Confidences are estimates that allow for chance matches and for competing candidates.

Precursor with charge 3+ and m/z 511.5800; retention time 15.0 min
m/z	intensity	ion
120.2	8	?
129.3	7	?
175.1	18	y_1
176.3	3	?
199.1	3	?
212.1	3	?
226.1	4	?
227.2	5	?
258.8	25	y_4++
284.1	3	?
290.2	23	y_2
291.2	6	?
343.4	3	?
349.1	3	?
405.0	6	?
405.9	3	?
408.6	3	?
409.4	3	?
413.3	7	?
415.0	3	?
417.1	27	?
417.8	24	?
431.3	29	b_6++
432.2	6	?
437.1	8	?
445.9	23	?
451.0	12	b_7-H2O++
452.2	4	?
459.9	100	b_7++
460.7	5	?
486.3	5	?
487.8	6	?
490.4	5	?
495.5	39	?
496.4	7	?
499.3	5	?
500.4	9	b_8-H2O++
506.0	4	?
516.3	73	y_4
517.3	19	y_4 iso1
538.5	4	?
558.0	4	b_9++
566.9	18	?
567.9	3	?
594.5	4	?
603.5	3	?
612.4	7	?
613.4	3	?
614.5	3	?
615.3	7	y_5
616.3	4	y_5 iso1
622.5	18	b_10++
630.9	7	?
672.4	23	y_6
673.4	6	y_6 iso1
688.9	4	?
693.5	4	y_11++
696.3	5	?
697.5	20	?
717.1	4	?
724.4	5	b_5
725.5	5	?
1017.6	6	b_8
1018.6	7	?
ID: FYRQEHGVPEDR [99%]
Modifications: none | Chemical formula: C67H97N21O21 | Monoisotopic mass: 1531.7168 Da | Error: +0.9 ppm | Explained intensity: 53% | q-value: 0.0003 | Stretches of unproven order: Y2-E5

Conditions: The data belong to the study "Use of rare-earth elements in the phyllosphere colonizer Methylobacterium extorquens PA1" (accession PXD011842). Species: Methylorubrum extorquens PA1. The sample: strain: PA1; material: bacterial cells. Proteolytic enzyme: trypsin. Acquired on Orbitrap Fusion with HCD. The fragment scans are low resolution (about ±0.5 m/z).